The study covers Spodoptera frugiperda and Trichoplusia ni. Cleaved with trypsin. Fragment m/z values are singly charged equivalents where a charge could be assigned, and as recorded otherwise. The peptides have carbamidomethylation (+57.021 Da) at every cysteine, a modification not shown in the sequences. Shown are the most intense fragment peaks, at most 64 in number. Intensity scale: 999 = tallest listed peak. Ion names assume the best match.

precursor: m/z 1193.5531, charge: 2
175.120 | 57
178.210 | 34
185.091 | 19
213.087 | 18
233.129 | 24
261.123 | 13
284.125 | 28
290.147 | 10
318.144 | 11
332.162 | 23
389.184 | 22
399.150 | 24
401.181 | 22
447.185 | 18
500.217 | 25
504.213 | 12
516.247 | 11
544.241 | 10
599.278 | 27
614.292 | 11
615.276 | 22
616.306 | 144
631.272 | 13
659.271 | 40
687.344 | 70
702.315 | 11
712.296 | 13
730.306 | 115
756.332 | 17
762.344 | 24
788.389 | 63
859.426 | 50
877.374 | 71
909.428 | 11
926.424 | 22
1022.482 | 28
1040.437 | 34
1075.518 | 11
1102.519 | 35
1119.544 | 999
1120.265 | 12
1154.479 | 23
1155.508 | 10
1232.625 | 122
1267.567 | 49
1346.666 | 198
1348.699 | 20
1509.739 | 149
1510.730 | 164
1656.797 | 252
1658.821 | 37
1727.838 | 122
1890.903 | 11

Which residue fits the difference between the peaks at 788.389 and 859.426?
The spacing of 71.037 matches alanine (A), whose residue mass is 71.037.

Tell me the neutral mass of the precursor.
2385.092 Da, calculated as (m/z − 1.00728) × 2.

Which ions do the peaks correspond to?
175.120	y(1) +R
290.147	y(2) +D
616.306	y(6)
687.344	y(7) +A
788.389	y(8) +T
859.426	y(9) +A
1022.482	y(10) +Y
1119.544	y(11) +P
1232.625	y(12) +I
1346.666	y(13) +N
1509.739	y(14) +Y
1656.797	y(15) +F
1727.838	y(16) +A
1890.903	y(17) +Y
213.087	b(2) +DP
399.150	b(4) +EG
659.271	b(6) +PY
730.306	b(7) +A
877.374	b(8) +F
1040.437	b(9) +Y
1154.479	b(10) +N
1267.567	b(11) +I
401.181	y(4)-NH3
599.278	y(6)-NH3
1102.519	y(11)-NH3
712.296	b(7)-H2O
185.091	a(2)
631.272	a(6)
702.315	a(7)
233.129	internal PY-CO
261.123	internal PY
284.125	internal PEG
318.144	internal GPY
332.162	internal PYA
389.184	internal GPYA
447.185	internal EGPY
544.241	internal PEGPY
615.276	internal PEGPYA
756.332	internal PYAFYN
1510.730	y(14) isotope

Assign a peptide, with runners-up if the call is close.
{"DPEGPYAFYNIPYATAPTGADR": "99%"}

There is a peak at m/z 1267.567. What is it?
At m/z 1267.567: b(11), corresponding to the first 11 residues (DPEGPYAFYNI), charge 1+.